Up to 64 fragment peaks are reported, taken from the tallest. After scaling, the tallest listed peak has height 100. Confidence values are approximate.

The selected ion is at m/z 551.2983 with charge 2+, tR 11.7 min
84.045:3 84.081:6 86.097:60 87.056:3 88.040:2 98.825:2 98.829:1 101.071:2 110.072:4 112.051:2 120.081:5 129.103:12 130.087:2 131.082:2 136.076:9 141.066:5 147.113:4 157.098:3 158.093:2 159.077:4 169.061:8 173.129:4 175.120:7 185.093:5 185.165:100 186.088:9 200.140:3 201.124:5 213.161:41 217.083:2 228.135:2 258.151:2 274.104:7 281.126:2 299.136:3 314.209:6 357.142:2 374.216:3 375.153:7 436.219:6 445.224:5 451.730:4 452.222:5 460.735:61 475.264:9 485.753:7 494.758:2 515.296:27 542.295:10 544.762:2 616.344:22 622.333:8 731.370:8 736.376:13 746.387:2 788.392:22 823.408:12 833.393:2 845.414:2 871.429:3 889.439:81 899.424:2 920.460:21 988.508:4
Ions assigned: a2 185.165 | y9 889.439 | L/I immonium 86.097 | b2 213.161 | y5 515.296 | y8 788.392 | y6 616.344 | p-18^2+ 542.295 | y7 731.370 | y1 175.120 | y10-18^2+ 485.753 | int TGDT 375.153 | int TGD 274.104 | y9-18^2+ 436.219 | b3 314.209 | int VT 201.124 | int TG-18 141.066 | y9^2+ 445.224 | int TG 159.077 | y10 988.508 | int VT-28 173.129 | y9-18 871.429 | int TG-28 131.082 | y1-17 158.093 | int DT 217.083 | y5^2+ 258.151 | D immonium 88.040 | y10^2+ 494.758
Best candidate: IVTGDTPATAR
Est. probability: 0.99
Chemical formula: C46H80N14O17
Mass error: -0.5 ppm
Cleavages seen: 7 of 10
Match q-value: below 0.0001
Measured neutral mass: 1100.582 Da

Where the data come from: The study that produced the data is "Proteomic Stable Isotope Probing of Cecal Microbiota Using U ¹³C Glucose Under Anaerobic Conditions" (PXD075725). Conditions of this sample: organism: mouse cecal microbiota; treatment: 100% U-13C glucose labelling; medium: deoxygenated M9 medium with 0.3 g/L sodium thioglycolate; setting: anaerobic incubation. Digestion: trypsin. Fragmentation: HCD; instrument: Orbitrap Fusion Lumos.